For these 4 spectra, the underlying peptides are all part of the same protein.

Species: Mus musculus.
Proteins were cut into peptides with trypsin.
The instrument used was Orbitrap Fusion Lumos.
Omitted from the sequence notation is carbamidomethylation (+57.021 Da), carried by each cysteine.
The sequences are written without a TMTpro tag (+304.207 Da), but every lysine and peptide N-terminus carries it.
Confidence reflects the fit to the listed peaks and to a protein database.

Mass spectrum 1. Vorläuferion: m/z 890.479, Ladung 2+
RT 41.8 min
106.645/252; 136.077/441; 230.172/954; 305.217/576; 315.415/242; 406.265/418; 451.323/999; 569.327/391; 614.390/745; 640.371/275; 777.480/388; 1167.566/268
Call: TYASFYEYK (0.99)
Peak identities: 451.32 (y1), 614.39 (y2), 305.22 (intact tag), 136.08 (imm(Y)), 406.27 (b1), 569.33 (b2), 640.37 (b3)

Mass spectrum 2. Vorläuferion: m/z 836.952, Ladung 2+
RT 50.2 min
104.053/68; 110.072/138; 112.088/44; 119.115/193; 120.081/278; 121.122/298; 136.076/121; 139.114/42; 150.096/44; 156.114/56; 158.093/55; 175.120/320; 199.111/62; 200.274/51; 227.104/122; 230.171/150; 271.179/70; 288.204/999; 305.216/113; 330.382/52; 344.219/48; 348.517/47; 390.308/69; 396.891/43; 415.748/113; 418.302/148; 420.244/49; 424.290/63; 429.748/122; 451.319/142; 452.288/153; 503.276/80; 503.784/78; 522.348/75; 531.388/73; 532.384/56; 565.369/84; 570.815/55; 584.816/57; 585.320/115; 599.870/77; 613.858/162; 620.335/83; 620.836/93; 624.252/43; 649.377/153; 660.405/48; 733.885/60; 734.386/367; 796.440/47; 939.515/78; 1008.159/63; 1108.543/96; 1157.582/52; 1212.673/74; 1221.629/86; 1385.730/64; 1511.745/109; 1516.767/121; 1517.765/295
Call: FLGTTDMSIDLR (0.99)
Peak identities: 288.20 (y2), 734.39 (y6), 175.12 (y1), 120.08 (imm(F)), 452.29 (b1), 305.22 (intact tag), 1108.54 (y10), 1221.63 (y11), 565.37 (b2), 939.52 (b6), 271.18 (y2-17), 104.05 (imm(M)), 424.29 (a1), 158.09 (y1-17), 1157.58 (b8), 112.09 (imm(R-17))

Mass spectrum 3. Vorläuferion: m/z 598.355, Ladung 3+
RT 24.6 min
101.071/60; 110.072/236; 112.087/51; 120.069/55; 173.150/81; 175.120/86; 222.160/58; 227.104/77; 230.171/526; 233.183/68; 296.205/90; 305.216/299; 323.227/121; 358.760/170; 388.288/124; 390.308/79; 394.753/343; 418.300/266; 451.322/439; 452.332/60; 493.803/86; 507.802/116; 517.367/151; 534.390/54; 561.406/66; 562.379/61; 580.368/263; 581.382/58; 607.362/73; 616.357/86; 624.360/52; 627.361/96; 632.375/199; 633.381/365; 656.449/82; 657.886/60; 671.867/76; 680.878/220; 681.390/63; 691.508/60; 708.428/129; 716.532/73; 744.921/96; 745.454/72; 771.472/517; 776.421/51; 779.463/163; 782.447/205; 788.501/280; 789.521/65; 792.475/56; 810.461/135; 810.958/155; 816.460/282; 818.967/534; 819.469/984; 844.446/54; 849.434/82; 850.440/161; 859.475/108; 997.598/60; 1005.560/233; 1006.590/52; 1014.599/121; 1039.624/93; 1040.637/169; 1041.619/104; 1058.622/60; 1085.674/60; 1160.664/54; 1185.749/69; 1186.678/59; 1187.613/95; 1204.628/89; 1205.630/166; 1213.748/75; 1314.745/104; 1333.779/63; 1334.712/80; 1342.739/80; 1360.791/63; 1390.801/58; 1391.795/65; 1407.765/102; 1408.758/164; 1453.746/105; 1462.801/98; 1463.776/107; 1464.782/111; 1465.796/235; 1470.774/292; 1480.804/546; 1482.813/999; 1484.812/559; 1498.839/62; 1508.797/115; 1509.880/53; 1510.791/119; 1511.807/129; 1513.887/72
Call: IVRDPEAQEK (0.99)
Peak identities: 771.47 (b4-17), 451.32 (y1), 394.75 (b4^2+), 305.22 (intact tag), 788.50 (b4), 418.30 (b1), 580.37 (y2), 1005.56 (y6), 779.46 (y4), 517.37 (b2), 708.43 (y3), 1014.60 (b6), 507.80 (b6^2+), 1314.75 (a9), 656.45 (b3-17), 1342.74 (b9), 390.31 (a1), 671.87 (b9^2+), 101.07 (imm(Q)), 112.09 (imm(R-17))

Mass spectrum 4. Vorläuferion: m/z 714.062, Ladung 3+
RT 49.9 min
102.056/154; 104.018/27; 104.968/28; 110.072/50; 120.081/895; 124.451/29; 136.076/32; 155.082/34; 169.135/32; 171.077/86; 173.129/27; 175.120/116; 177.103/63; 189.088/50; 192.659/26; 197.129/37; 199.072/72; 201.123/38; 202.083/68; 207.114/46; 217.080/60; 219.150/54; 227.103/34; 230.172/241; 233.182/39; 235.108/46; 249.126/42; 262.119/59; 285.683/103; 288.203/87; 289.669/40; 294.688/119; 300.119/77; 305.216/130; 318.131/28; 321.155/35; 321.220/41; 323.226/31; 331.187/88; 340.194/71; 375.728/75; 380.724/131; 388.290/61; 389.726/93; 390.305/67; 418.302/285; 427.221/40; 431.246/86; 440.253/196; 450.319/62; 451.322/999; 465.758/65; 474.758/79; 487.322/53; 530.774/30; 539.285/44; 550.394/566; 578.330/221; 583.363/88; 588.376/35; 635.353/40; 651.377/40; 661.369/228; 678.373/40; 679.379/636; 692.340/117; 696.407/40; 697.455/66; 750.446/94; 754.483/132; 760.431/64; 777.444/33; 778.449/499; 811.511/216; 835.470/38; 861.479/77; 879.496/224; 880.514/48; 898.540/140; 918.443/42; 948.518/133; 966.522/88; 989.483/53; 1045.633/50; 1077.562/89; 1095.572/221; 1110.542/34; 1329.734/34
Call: ICTVTSEFSGGFVK (0.99)
Peak identities: 451.32 (y1), 120.08 (imm(F)), 679.38 (b3), 550.39 (y2), 778.45 (b4), 418.30 (b1), 661.37 (b3-18), 879.50 (b5), 1095.57 (b7), 578.33 (b2), 811.51 (y5), 102.06 (imm(E)), 898.54 (y6), 948.52 (b6-18), 754.48 (y4), 305.22 (intact tag), 1077.56 (b7-18), 966.52 (b6), 171.08 (int(TS-18)), 861.48 (b5-18), 300.12 (int(TSE-18)), 202.08 (int(SGG)), 390.31 (a1), 697.46 (y3), 760.43 (b4-18), 262.12 (int(GGF)), 189.09 (int(TS)), 880.51 (y6-18), 235.11 (int(FS)), 207.11 (int(FS-28)), 651.38 (a3), 201.12 (int(TV)), 318.13 (int(TSE)), 173.13 (int(TV-28))

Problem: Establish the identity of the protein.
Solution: NACHT and WD repeat domain-containing protein 2 (Nwd2, Q6P5U7).